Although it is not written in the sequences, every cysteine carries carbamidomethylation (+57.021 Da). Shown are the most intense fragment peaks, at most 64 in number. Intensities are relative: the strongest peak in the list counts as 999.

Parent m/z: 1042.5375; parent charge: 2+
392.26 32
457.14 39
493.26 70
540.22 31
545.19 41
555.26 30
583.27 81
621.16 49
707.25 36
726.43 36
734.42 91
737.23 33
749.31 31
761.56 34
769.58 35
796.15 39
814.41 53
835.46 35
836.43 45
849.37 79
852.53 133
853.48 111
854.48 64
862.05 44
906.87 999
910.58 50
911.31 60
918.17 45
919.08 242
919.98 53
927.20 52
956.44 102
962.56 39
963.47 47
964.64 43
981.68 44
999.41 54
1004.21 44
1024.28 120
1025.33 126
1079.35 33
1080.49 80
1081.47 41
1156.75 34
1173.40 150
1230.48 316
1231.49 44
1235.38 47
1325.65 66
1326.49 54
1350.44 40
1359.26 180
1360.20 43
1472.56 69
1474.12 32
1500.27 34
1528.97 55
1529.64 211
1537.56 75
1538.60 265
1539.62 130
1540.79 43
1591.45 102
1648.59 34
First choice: GDVPSVGLEGPNIDLQGPEGK(+6)
Match confidence: firm
PTMs: a heavy SILAC label on K21
Matched intensity: 51%
Bonds covered: 13 of 20
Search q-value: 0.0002
Ion assignments: 493.26: y5 | 555.26: b6 | 621.16: y6 | 707.25: b8-H2O | 734.42: y7 | 836.43: b9-H2O | 849.37: y8 | 906.87: y18^2+ | 911.31: b10 | 956.44: y19^2+ | 962.56: y9 | 1173.40: y11 | 1230.48: y12 | 1231.49: y12 isotope | 1235.38: b13 | 1350.44: b14 | 1359.26: y13 | 1360.20: y13 isotope | 1472.56: y14 | 1529.64: y15 | 1591.45: b16 | 1648.59: b17

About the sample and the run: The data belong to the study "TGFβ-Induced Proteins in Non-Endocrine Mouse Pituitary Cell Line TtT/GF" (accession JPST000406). The sample was sourced from Mus musculus. Experimental condition: strain: TtT/GF; material: cultured cells; silac mix: vehicle (light) and SB431542 TGFβ receptor I inhibitor (heavy); fraction: fraction 1. Proteins were cut into peptides with trypsin. Spectrometer: LTQ Orbitrap. The fragment scans are low resolution (about ±0.5 m/z).